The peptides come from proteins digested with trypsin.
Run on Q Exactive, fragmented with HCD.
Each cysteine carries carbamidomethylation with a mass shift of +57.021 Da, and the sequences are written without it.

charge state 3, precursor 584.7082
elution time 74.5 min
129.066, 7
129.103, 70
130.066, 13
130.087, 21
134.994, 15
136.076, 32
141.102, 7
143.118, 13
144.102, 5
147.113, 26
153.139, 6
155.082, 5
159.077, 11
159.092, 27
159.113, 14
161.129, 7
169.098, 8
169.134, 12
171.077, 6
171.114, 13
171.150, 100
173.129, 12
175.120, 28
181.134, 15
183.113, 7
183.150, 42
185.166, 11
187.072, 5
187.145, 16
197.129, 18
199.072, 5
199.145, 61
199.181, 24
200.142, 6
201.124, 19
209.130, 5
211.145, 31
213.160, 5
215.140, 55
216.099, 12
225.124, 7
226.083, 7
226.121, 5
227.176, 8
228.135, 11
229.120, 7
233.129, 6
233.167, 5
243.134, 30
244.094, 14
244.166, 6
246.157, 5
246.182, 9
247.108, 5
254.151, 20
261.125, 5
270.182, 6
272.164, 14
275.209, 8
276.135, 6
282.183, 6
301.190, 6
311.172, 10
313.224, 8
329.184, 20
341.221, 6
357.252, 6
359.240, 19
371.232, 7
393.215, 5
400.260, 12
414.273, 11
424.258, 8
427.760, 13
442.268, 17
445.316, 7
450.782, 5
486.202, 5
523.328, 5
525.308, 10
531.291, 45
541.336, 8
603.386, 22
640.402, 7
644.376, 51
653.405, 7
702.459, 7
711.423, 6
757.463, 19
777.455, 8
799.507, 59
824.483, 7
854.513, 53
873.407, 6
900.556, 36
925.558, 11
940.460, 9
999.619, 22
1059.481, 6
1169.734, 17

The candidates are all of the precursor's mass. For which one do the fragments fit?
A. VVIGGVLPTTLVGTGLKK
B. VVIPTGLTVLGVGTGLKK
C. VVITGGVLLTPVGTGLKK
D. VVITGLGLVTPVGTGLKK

Best fit: D

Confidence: firm, 99%
Assignments: a2 (171.150), y1-H2O (129.103), b2 (199.145), y8 (799.507), y9 (900.556), y1 (147.113), y6 (603.386), y10 (999.619), y1-NH3 (130.087), internal-PVG (254.151), internal-TGLG (329.184), y12 (1169.734), y9-NH3++ (442.268), b2-H2O (181.134), internal-ITG (272.164), internal-GTG (216.099), y8++ (400.260), internal-GLG (228.135), internal-PVGTGL (525.308), y2 (275.209), y4 (445.316), y7 (702.459), b7 (640.402), internal-VITG (371.232), internal-GLGL (341.221), internal-GLV (270.182), y9++ (450.782)